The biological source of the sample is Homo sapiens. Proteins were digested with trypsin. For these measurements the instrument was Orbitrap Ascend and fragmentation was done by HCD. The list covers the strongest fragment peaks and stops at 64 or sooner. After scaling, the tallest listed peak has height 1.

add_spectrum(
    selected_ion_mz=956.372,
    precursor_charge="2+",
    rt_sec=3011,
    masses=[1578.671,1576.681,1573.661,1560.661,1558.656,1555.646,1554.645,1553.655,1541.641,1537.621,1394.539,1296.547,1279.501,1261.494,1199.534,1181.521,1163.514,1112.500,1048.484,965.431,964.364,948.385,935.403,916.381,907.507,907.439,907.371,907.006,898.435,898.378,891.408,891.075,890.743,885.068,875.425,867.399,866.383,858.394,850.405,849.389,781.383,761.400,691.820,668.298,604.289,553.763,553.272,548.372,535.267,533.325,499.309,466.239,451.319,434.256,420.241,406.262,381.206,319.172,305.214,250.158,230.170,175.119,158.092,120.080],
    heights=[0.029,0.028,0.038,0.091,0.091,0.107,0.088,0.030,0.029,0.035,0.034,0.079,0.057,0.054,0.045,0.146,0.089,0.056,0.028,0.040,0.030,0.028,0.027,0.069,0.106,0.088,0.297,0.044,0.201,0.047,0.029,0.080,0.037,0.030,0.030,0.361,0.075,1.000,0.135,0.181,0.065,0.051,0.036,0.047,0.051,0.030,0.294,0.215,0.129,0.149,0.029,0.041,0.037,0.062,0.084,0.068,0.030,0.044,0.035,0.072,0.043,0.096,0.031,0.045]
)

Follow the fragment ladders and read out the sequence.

Precursor at m/z 956.372 and 2+, hence neutral mass 1910.729 Da.

The y-ion series, read from the C-terminus, with a start of 19.018 (water plus a proton):
y1 175.119: +156.101 = R
y3 319.172: +144.053 = tentatively G + S, order unknown
y4 466.239: +147.067 = F
y5 553.272: +87.033 = S
y6 668.298: +115.026 = D
y7 781.383: +113.085 = L/I
y8 948.385: +167.002 = S(+79.97)
Last y ion to whole peptide (MH+): 963.35 = a stretch of undetermined residues

Reading from the N-terminal end, the b series starts at a proton (1.007):
b1 420.241: +419.234 = D with the terminal +304.21
b2 535.267: +115.026 = D
b ion 964.364: +429.097 = a stretch of undetermined residues

What the steps support is (tmtpro)-DD(429.097 Da)S(ph)LDSF(144.053 Da)R; they leave the rest open. I and L are not distinguished.

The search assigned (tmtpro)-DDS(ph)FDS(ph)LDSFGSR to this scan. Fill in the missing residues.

429.097 Da is S(ph)FD, whose residues add up to 429.094.
144.053 Da is GS, whose residues add up to 144.053.
Peptide mass: 1910.730 Da (calculated).

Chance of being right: 99%
Labelled peaks: y5 at 553.272, y8-H3PO4 at 850.405, b2 at 535.267, y1 at 175.119, b1 at 420.241, b5-H3PO4 at 866.383, y7 at 781.383, y11-H3PO4 at 1279.501, y10-H3PO4 at 1112.500, b8-H3PO4 at 1261.494, b3-H3PO4 at 604.289, y6 at 668.298, imm(F) at 120.080, y3 at 319.172, y4 at 466.239, y9-H3PO4 at 965.431, tag ion at 305.214, y1-NH3 at 158.092, b5 at 964.364, y8 at 948.385